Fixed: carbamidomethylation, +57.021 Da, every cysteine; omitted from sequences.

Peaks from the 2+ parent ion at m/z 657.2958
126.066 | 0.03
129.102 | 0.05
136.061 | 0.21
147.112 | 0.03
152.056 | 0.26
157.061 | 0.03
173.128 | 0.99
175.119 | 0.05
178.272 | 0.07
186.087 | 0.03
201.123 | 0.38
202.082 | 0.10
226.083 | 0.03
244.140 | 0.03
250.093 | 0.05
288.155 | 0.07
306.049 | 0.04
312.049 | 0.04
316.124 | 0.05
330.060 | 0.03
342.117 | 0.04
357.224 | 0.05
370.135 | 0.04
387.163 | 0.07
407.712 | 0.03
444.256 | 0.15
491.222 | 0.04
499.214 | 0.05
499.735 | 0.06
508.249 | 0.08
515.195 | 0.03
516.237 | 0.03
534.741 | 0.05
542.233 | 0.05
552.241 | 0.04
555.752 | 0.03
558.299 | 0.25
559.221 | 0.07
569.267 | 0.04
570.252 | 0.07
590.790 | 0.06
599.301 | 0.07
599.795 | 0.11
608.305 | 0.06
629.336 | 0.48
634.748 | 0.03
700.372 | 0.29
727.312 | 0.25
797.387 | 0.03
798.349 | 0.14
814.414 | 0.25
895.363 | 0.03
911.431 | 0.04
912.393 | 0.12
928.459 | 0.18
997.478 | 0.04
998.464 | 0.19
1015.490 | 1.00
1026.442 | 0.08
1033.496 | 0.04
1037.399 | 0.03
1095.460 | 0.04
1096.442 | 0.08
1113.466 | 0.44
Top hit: TVSNNAANSLS[Phospho]R
Confidence: 0.99
Not ruled out: none found
Molecular formula: C48H85N18O23P
Error: -0.2 ppm
Explained intensity: 76%
Precursor neutral mass: 1312.577 Da
Annotated peaks: [(173.128, "a2"), (175.119, "y1"), (186.087, "int NA"), (201.123, "b2"), (202.082, "int SN"), (244.140, "y2-H3PO4"), (288.155, "b3"), (316.124, "int SNN"), (342.117, "y2"), (357.224, "y3-H3PO4"), (387.163, "int SNNA"), (407.712, "y8-H3PO4++"), (444.256, "y4-H3PO4"), (499.214, "b5-NH3"), (508.249, "y10-H3PO4++"), (516.237, "b5"), (542.233, "y4"), (558.299, "y5-H3PO4"), (569.267, "b6-H2O"), (570.252, "b6-NH3"), (608.305, "precursor-H3PO4++"), (629.336, "y6-H3PO4"), (700.372, "y7-H3PO4"), (727.312, "y6"), (798.349, "y7"), (814.414, "y8-H3PO4"), (895.363, "y8-NH3"), (912.393, "y8"), (928.459, "y9-H3PO4"), (1015.490, "y10-H3PO4"), (1026.442, "y9"), (1095.460, "y10-H2O"), (1096.442, "y10-NH3"), (1113.466, "y10")]

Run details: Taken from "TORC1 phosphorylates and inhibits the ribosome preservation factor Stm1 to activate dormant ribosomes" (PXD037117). The study covers Saccharomyces cerevisiae and Homo sapiens. Sample details: extract: phosphopeptides (Fe(III)-IMAC enrichment). Spectrometer: Orbitrap Fusion Lumos.